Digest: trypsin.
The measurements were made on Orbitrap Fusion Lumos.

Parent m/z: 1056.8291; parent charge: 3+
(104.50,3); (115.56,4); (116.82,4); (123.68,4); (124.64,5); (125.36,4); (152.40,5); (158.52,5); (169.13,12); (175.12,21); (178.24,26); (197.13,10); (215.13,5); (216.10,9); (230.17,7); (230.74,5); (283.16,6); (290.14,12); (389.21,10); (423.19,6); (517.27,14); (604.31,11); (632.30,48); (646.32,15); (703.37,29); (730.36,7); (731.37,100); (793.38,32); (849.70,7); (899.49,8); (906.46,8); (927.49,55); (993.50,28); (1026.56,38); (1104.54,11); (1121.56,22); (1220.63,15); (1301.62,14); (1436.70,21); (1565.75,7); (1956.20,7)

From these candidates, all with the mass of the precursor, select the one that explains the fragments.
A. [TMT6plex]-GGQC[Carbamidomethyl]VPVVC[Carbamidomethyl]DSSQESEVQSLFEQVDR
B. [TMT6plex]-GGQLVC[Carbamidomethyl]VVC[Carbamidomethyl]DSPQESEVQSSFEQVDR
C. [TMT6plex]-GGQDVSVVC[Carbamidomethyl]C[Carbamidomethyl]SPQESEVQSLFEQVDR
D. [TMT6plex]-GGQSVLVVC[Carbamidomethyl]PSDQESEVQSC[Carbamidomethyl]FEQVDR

The answer is [TMT6plex]-GGQC[Carbamidomethyl]VPVVC[Carbamidomethyl]DSSQESEVQSLFEQVDR, option A. A count of matched b and y ions gives 17 for A, 6 for B, 12 for C and 6 for D.

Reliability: 99%
What each peak is: 169.13 [int. VP-CO], 175.12 [y1], 197.13 [int. VP], 216.10 [int. SQ], 230.17 [tag ion], 290.14 [y2], 389.21 [y3], 517.27 [y4], 604.31 [a4], 632.30 [b4], 646.32 [y5], 703.37 [a5], 731.37 [b5], 793.38 [y6], 899.49 [a7], 906.46 [y7], 927.49 [b7], 993.50 [y8], 1026.56 [b8], 1104.54 [y9-NH3], 1121.56 [y9], 1220.63 [y10], 1301.62 [b10], 1436.70 [y12], 1565.75 [y13]